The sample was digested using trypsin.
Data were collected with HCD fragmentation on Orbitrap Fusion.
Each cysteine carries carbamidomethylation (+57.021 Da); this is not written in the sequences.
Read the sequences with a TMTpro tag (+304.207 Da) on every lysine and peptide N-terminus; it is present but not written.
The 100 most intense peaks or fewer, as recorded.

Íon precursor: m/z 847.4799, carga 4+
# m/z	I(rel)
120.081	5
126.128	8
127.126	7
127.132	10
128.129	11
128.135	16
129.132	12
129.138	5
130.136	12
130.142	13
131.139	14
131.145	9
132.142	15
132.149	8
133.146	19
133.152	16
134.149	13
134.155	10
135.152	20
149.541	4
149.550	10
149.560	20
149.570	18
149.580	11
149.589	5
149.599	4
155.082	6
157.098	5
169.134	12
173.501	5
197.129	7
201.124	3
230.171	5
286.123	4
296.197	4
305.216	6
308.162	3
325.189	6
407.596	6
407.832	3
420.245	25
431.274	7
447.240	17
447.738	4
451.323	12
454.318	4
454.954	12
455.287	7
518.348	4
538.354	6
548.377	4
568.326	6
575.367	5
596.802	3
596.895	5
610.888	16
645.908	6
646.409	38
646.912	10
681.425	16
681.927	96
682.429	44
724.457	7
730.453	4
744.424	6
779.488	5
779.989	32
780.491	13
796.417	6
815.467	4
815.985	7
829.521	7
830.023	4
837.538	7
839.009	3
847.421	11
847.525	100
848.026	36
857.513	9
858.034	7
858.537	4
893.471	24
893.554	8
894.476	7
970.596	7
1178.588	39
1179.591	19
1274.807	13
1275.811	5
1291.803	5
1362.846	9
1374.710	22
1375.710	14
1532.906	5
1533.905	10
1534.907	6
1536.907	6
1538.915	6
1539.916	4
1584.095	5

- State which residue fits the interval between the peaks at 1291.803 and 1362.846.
  Subtraction gives 71.043, which matches the residue mass of alanine (A) (71.037).

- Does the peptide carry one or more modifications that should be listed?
  No, none to report.

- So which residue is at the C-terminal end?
  Arginine [R].

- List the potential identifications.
  KAVQGGAAAPVVGAVQPVPGMPPMPQAPR - 0.99

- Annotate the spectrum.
  126.128 = reporter ion, 127.126 = reporter ion, 127.132 = reporter ion, 128.129 = reporter ion, 128.135 = reporter ion, 129.132 = reporter ion, 129.138 = reporter ion, 130.136 = reporter ion, 130.142 = reporter ion, 131.139 = reporter ion, 131.145 = reporter ion, 132.142 = reporter ion, 132.149 = reporter ion, 133.146 = reporter ion, 133.152 = reporter ion, 134.149 = reporter ion, 134.155 = reporter ion, 135.152 = reporter ion, 155.082 = int(PG), 157.098 = int(VG), 169.134 = int(PV-CO), 197.129 = int(PV), 286.123 = int(PGM), 296.197 = int(PVV), 305.216 = tag ion, 325.189 = int(VQP), 447.240 = y(8)^2, 447.738 = y(8)^2 iso1, 454.318 = b(3)^2, 518.348 = b(4)^2, 568.326 = y(5), 575.367 = b(6)^2, 610.888 = b(7)^2, 646.409 = b(8)^2, 646.912 = b(8)^2 iso1, 681.927 = b(9)^2, 682.429 = b(9)^2 iso1, 730.453 = b(10)^2, 779.989 = b(11)^2, 780.491 = b(11)^2 iso1, 796.417 = y(7), 829.521 = b(12)^2, 830.023 = b(12)^2 iso1, 858.034 = b(13)^2, 858.537 = b(13)^2 iso1, 893.471 = y(8), 893.554 = b(14)^2, 894.476 = y(8) iso1, 1178.588 = y(11), 1179.591 = y(11) iso1, 1291.803 = b(8), 1362.846 = b(9), 1374.710 = y(13), 1375.710 = y(13) iso1
Likely interfering peptide: DPNLLLSVSK (2+), giving 451.323 = y(1), 538.354 = y(2), 724.457 = y(4), 744.424 = b(4), 837.538 = y(5), 857.513 = b(5), 970.596 = b(6), 1274.807 = y(9)